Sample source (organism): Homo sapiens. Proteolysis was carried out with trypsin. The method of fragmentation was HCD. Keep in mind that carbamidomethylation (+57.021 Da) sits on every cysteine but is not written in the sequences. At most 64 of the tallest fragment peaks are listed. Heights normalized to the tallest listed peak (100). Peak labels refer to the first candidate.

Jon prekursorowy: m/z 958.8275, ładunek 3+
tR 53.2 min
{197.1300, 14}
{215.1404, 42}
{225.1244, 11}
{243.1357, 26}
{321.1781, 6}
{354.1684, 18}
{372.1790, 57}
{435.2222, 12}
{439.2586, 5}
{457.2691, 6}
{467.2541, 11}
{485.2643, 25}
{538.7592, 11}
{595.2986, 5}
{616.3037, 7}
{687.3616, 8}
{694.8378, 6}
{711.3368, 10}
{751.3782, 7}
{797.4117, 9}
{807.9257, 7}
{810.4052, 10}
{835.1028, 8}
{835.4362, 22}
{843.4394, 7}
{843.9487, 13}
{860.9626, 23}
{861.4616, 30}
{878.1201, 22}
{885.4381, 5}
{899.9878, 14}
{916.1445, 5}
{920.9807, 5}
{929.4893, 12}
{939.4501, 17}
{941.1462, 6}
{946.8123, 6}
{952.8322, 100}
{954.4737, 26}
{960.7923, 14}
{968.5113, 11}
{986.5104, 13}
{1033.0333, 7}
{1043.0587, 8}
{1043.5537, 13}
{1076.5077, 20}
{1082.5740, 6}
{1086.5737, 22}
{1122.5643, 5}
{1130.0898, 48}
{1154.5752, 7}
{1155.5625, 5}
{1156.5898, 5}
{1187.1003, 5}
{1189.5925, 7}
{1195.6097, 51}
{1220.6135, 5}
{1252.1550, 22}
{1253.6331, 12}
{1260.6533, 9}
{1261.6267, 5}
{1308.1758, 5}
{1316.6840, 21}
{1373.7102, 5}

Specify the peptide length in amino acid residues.
A total of 25 residues.

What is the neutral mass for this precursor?
Taking the proton mass 1.00728 off the m/z and then multiplying by 3 gives 2873.461 Da.

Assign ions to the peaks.
m/z 215.1404: a2
m/z 225.1244: b2-H2O
m/z 243.1357: b2
m/z 321.1781: y3
m/z 354.1684: b3-H2O
m/z 372.1790: b3
m/z 435.2222: y4
m/z 457.2691: a4
m/z 467.2541: b4-H2O
m/z 485.2643: b4
m/z 538.7592: y9++
m/z 595.2986: y10++
m/z 616.3037: b5
m/z 687.3616: y12++
m/z 694.8378: b12++
m/z 711.3368: y6
m/z 751.3782: b13++
m/z 807.9257: b14++
m/z 810.4052: y7
m/z 835.1028: y22+++
m/z 835.4362: y22+++ 13C
m/z 843.4394: b15++
m/z 843.9487: b15++ 13C
m/z 860.9626: y15++
m/z 861.4616: y15++ 13C
m/z 878.1201: y23+++
m/z 885.4381: b8-H2O
m/z 899.9878: b16++
m/z 920.9807: y16-NH3++
m/z 929.4893: y16++
m/z 939.4501: y8
m/z 952.8322: parent-H2O+++
m/z 968.5113: b17++
m/z 986.5104: y17++
m/z 1033.0333: b18++
m/z 1043.0587: y18++
m/z 1043.5537: y18++ 13C
m/z 1076.5077: y9
m/z 1082.5740: b19++
m/z 1086.5737: y19++
m/z 1130.0898: y20++
m/z 1154.5752: b10
m/z 1187.1003: y21-NH3++
m/z 1189.5925: y10
m/z 1195.6097: y21++
m/z 1220.6135: b21++
m/z 1252.1550: y22++
m/z 1308.1758: y23-NH3++
m/z 1316.6840: y23++
m/z 1373.7102: y12

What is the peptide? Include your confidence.
* EIEIMSSLNHPHIIAIHEVFENSSK, probability 99%